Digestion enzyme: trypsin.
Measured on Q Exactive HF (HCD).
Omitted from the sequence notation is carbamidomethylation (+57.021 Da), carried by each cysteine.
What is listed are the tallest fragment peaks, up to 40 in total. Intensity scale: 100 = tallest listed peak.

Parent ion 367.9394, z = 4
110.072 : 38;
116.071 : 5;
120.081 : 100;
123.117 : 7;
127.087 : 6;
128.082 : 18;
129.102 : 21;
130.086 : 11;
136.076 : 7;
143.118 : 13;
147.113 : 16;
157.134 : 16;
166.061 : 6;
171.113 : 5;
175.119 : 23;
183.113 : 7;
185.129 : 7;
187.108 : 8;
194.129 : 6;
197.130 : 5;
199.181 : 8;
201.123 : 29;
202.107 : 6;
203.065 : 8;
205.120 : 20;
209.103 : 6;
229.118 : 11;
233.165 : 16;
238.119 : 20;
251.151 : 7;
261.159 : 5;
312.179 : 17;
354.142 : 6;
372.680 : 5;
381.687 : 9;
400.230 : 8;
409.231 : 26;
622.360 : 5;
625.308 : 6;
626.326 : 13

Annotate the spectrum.
110.072 imm. H, 120.081 imm. F, 175.119 y1, 201.123 internal DL-CO, 205.120 y3++, 209.103 y5+++, 229.118 internal DL, 233.165 a2, 261.159 b2, 312.179 y2, 354.142 internal HTD, 372.680 y6-H2O++, 381.687 y6++, 409.231 y3, 625.308 y5

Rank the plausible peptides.
LFDLFAHTDPHR, probability 99%

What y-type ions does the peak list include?
y1, y2, y3, y5 and y6.